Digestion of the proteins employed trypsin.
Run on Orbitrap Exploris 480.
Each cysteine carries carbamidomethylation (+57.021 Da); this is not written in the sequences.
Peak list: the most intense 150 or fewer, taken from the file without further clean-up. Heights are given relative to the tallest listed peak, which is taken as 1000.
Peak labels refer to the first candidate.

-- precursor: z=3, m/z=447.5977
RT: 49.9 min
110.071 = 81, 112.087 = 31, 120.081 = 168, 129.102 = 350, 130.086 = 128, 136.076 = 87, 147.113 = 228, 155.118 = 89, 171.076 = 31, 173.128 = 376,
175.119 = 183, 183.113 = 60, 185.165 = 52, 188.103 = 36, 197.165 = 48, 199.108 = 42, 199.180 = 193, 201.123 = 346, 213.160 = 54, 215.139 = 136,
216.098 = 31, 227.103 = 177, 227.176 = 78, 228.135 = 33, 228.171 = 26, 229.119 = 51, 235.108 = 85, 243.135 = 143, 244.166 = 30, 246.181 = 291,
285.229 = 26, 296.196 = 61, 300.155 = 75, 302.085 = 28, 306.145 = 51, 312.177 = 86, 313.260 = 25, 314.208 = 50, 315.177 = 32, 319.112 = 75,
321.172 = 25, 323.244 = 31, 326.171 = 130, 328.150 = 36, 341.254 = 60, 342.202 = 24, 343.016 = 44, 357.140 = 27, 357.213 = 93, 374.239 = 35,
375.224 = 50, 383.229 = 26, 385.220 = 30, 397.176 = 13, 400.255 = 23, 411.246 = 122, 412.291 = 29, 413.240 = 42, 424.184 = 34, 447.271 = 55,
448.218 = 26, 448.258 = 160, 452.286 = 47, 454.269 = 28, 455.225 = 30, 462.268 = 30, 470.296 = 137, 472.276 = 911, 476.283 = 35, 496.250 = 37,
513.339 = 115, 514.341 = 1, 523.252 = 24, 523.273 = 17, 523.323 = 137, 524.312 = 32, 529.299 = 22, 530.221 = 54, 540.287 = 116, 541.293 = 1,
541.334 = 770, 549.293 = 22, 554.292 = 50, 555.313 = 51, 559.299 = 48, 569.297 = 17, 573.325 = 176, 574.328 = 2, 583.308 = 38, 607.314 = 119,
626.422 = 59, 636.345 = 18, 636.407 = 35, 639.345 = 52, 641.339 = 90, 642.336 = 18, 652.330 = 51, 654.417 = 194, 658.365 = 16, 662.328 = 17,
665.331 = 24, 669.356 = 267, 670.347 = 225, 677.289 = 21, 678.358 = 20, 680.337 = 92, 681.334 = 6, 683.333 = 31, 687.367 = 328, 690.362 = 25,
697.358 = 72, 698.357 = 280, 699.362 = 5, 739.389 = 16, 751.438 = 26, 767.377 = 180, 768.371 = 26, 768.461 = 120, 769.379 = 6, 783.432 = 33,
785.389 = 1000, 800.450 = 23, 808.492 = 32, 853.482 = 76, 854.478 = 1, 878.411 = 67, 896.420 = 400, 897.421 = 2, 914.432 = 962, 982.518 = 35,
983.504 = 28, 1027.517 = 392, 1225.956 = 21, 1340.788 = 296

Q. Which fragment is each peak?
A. y1 +K at 147.11 | y2 +V at 246.18 | y3 +E at 375.22 | y4 +P at 472.28 | y5 +T at 573.33 | y6 +N at 687.37 | y7 +L at 800.45 | b3 +KLV at 341.25 | b4 +E at 470.30 | b5 +A at 541.33 | b6 +L at 654.42 | b7 +N at 768.46 | y1-H2O at 129.10 | y1-NH3 at 130.09 | y2-H2O at 228.17 | y3-H2O at 357.21 | y4-H2O at 454.27 | y5-H2O at 555.31 | y6-H2O at 669.36 | y8-H2O at 853.48 | y9-H2O at 982.52 | y9-NH3 at 983.50 | b3-H2O at 323.24 | b4-H2O at 452.29 | b5-H2O at 523.32 | b5-NH3 at 524.31 | b6-H2O at 636.41 | b7-NH3 at 751.44 | a3 at 313.26 | a5 at 513.34 | a6 at 626.42 | int(VEA) at 300.16 | int(PEV) at 326.17 | int(TPE) at 328.15 | int(LVE) at 342.20 | int(LVEA) at 413.24 | a5 13C at 514.34 | y5 13C at 574.33 | y8-H2O 13C at 854.48

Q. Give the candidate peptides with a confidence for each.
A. KLVEALNTPEVK
Probability: 99%
Alternative assignments: none

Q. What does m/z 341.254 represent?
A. The peak at m/z 341.254 belongs to b3, i.e. the first 3 residues (KLV), charge 1+.